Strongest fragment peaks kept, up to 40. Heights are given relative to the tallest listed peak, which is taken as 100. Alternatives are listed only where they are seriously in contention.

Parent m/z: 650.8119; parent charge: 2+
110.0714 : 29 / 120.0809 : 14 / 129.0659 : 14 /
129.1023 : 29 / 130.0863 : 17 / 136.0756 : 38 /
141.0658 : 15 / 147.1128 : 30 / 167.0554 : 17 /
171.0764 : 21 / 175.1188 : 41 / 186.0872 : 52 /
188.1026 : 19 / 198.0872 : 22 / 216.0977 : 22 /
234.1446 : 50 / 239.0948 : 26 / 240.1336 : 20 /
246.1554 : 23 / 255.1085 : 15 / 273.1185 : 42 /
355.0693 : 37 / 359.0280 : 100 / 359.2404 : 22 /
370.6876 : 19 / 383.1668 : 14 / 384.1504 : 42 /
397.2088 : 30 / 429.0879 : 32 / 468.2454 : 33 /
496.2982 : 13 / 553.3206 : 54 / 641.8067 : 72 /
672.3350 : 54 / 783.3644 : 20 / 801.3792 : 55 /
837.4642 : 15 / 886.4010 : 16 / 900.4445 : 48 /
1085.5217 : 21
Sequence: QSGQVEGFAYSK (prob. 99%)
Modifications: none
Mass error: -0.2 ppm
Bonds covered: 9 of 11
Protein: Cytochrome c (CYC1, A0A0F7SK75)
Residues: 44-55
Species: Phaffia rhodozyma
Neutral mass: 1299.609 Da
Stretches of unproven order: Q1-S2, G7-F8
Peak identities: 120.0809 -> imm. F | 129.1023 -> y1-H2O | 130.0863 -> y1-NH3 | 136.0756 -> imm. Y | 147.1128 -> y1 | 186.0872 -> int. GQ | 188.1026 -> a2 | 198.0872 -> b2-H2O | 216.0977 -> b2 | 234.1446 -> y2 | 255.1085 -> b3-H2O | 273.1185 -> b3 | 383.1668 -> b4-H2O | 384.1504 -> b4-NH3 | 397.2088 -> y3 | 468.2454 -> y4 | 641.8067 -> p-H2O++ | 672.3350 -> y6 | 783.3644 -> y7-H2O | 801.3792 -> y7 | 886.4010 -> b9-H2O | 900.4445 -> y8 | 1085.5217 -> y10

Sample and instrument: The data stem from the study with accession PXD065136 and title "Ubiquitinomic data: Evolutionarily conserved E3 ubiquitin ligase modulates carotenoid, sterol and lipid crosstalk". Origin (species): Phaffia rhodozyma. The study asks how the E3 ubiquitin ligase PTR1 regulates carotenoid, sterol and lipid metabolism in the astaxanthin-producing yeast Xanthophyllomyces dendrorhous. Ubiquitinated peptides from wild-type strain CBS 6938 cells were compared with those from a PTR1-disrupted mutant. Recorded for this sample: strain: CBS 6938; material: cells; time: 12 h culture; extract: K-ε-GG ubiquitin remnant peptide enrichment. Enzymatic digestion was performed using trypsin. The peptide ions were fragmented by HCD; the mass spectrometer was Q Exactive HF-X.